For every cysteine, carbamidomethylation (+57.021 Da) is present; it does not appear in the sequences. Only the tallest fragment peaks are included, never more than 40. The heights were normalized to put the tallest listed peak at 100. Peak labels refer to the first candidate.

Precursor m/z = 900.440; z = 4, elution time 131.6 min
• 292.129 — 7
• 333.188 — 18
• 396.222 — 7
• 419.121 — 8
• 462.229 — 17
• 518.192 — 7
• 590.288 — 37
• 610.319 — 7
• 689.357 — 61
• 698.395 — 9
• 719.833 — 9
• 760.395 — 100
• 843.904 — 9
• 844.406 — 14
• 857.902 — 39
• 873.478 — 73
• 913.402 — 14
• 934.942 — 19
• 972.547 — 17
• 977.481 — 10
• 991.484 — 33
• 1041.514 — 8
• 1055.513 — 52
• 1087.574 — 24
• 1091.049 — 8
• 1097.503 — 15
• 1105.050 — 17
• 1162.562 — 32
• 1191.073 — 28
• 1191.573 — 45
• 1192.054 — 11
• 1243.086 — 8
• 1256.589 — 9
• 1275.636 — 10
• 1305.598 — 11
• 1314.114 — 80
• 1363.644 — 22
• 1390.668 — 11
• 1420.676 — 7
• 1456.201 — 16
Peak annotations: 333.188: y(3) +GTR | 462.229: y(4) +E | 590.288: y(5) +Q | 689.357: y(6) +V | 760.395: y(7) +A | 873.478: y(8) +L | 972.547: y(9) +V | 1087.574: y(10) +D | 1275.636: y(12) +GM | 1390.668: y(13) +D | 719.833: b(12)++ | 857.902: b(14)++ +YI | 934.942: b(16)++ +PG | 991.484: b(17)++ +L | 1055.513: b(18)++ +Q | 1105.050: b(19)++ +V | 1162.562: b(20)++ +D | 1191.073: b(21)++ +G | 1256.589: b(22)++ +M | 1314.114: b(23)++ +D | 1363.644: b(24)++ +V | 292.129: internal-YQ | 396.222: internal-PGLQ | 419.121: internal-DGMD | 610.319: internal-PGLQVD | 1191.573: b(21)++ M+1
Proposed peptides:
1. AAYQPEMYRRGDYIPGLQVDGMDVLAVQEGTR 99%
PTMs: none
Elemental formula: C156H244N44O50S2
Intensity explained: 84%
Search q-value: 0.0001
Neutral mass: 3597.731 Da
Residues the ladder does not order: A1-D12, Y13-I14, P15-G16, G30-R32

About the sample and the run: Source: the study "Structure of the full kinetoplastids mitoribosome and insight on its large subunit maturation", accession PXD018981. The study covers Leishmania tarentolae and Trypanosoma cruzi cruzi. The digesting enzyme was trypsin. Instrument for these spectra: Q Exactive.